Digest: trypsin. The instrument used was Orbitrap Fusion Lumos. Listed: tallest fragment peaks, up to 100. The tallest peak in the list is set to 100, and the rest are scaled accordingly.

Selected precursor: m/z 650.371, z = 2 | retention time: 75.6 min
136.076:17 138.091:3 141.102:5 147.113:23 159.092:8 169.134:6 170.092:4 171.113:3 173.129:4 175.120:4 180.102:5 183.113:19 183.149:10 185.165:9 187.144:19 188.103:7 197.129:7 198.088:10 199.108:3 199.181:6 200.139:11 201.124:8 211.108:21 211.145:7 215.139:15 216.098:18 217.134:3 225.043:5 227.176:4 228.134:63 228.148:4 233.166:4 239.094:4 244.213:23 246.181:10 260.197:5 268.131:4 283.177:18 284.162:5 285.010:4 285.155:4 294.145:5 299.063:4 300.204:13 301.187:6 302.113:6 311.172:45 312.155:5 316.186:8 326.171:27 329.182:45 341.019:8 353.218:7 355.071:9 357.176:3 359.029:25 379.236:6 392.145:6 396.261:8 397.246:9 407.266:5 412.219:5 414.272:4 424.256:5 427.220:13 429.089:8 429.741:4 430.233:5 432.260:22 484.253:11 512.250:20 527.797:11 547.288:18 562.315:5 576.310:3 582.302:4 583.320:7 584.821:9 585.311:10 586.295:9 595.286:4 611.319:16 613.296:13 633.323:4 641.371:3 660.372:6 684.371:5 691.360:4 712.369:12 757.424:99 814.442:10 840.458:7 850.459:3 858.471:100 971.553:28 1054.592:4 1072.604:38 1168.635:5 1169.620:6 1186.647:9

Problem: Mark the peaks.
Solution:
y1 +K 147.113
y2 +V 246.181
y3 +W 432.260
y4 +D 547.288
y5 +L 660.372
y6 +P 757.424
y7 +T 858.471
y7++ 429.741
y8 +I 971.553
y9 +T 1072.604
y10 +N 1186.647
b2 +IN 228.134
b3 +T 329.182
y7-H2O 840.458
y9-H2O 1054.592
y9-H2O++ 527.797
y10-H2O 1168.635
y10-NH3 1169.620
y10-H2O++ 584.821
y10-NH3++ 585.311
b2-NH3 211.108
b3-H2O 311.172
b3-NH3 312.155
b4-H2O 424.256
b8-H2O 850.459
a2 200.139
a3 301.187
internal-TP-CO 171.113
internal-PL-CO 183.149
internal-TI-CO 187.144
internal-NT-CO 188.103
internal-TI-H2O 197.129
internal-NT-H2O 198.088
internal-TP 199.108
internal-PL 211.145
internal-TI 215.139
internal-NT 216.098
internal-DW 302.113
internal-TIT 316.186
internal-PLD 326.171
internal-TPLD 427.220
internal-NTIT 430.233
internal-PLDW 512.250
internal-PLDWV 611.319
imm. W 159.092

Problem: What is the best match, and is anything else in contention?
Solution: INTITPLDWVK (99%)

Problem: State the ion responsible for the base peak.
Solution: Peak at m/z 858.471, assigned y7: the last 7 residues (TPLDWVK), charge 1+.

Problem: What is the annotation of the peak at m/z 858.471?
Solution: mz=858.471; ion=y7; description=the last 7 residues (TPLDWVK), charge 1+

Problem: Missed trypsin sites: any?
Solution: There are none.

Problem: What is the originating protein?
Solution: Nucleosome assembly protein, putative (EHI_119340, C4M4Y2), residues 195 to 205 (shared; other genes: 1).